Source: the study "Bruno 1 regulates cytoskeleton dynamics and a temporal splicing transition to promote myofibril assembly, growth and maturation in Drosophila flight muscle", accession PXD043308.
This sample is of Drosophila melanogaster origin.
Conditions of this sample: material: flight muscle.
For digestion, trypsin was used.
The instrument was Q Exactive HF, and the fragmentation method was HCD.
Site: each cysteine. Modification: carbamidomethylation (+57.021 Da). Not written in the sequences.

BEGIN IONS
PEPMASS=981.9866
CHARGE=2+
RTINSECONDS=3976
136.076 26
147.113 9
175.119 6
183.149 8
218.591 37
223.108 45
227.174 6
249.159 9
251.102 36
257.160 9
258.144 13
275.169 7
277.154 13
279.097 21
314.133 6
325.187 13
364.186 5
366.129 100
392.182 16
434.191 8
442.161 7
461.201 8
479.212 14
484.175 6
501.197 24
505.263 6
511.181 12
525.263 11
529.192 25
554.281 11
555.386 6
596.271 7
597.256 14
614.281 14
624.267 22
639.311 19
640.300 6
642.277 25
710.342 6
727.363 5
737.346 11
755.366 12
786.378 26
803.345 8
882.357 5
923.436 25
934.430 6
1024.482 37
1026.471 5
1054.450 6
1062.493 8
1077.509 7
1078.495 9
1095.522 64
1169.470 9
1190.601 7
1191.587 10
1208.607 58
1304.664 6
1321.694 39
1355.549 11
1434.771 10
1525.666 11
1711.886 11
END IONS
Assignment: SYDYLLLATHFNSYQK [99%]
PTMs: none
Molecular formula: C92H131N21O27
Error: +3.2 ppm
Share of listed intensity explained: 77%
Cleavages seen: 13 of 15
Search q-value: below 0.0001
From protein: Ferritin light chain (Fer2LCH, Q9VA83)
Precursor neutral mass: 1961.959 Da
Order taken from the database: S1-Y2, S13-Y14
Peak identities: imm(Y) = 136.076 | y1 = 147.113 | a2 = 223.108 | internal LL = 227.174 | internal YL-CO = 249.159 | b2 = 251.102 | y2-H2O = 257.160 | y2-NH3 = 258.144 | y2 = 275.169 | internal YL = 277.154 | internal YD = 279.097 | b3 = 366.129 | internal DYL = 392.182 | internal YDY = 442.161 | a4 = 501.197 | internal DYLL = 505.263 | b4-H2O = 511.181 | y4 = 525.263 | b4 = 529.192 | a5 = 614.281 | b5-H2O = 624.267 | y5 = 639.311 | b5 = 642.277 | a6 = 727.363 | b6-H2O = 737.346 | b6 = 755.366 | y6 = 786.378 | y7 = 923.436 | y8 = 1024.482 | y9-H2O = 1077.509 | y9-NH3 = 1078.495 | y9 = 1095.522 | y10-H2O = 1190.601 | y10-NH3 = 1191.587 | y10 = 1208.607 | y11-NH3 = 1304.664 | y11 = 1321.694 | y12 = 1434.771